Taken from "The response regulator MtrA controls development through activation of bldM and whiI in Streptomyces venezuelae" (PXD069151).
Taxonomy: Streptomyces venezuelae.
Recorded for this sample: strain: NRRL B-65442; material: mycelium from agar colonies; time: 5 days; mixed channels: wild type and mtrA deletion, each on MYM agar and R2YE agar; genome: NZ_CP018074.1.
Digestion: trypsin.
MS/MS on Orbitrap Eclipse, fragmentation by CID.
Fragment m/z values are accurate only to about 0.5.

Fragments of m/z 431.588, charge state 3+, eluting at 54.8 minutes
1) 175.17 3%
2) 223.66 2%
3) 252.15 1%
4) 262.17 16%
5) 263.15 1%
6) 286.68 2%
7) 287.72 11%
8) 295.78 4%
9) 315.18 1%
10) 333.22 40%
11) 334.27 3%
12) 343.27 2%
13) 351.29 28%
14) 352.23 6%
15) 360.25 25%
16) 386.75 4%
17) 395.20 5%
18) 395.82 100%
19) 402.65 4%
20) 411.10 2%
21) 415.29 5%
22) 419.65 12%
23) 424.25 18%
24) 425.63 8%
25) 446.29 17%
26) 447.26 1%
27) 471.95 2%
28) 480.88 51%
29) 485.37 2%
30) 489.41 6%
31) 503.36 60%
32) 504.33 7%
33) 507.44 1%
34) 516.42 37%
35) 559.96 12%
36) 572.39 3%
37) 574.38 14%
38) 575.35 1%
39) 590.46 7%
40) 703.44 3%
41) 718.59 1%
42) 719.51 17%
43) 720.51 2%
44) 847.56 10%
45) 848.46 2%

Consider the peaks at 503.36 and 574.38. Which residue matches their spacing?
The residue mass of alanine (A) is 71.04, which matches the gap of 71.02.

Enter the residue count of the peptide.
It has 10 residues.

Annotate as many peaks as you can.
  175.17 y1 +R
  262.17 y2 +S
  333.22 y3 +A
  446.29 y4 +L
  223.66 y4²⁺
  503.36 y5 +G
  574.38 y6 +A
  287.72 y6²⁺
  703.44 y7 +E
  402.65 y8²⁺ +T
  489.41 b2 +(tmtpro)-AL
  590.46 b3 +T
  295.78 b3²⁺
  719.51 b4 +E
  360.25 b4²⁺
  395.82 b5²⁺ +A
  847.56 b6 +G
  424.25 b6²⁺
  480.88 b7²⁺ +L
  516.42 b8²⁺ +A
  559.96 b9²⁺ +S
  572.39 b3-H2O
  386.75 b5-H2O²⁺
  415.29 b6-H2O²⁺
  471.95 b7-H2O²⁺
  425.63 prec-H2O³⁺
  447.26 y4 M+1
  504.33 y5 M+1
  575.35 y6 M+1
  720.51 b4 M+1
  848.46 b6 M+1

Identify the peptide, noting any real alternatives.
1. (tmtpro)-ALTEAGLASR [very strong, 99%]

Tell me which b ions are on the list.
b2, b3, b4, b5, b6, b7, b8 and b9.

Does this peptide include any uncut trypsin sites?
It has none.

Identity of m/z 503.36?
That peak, m/z 503.36, is y5: the last 5 residues (GLASR), charge 1+.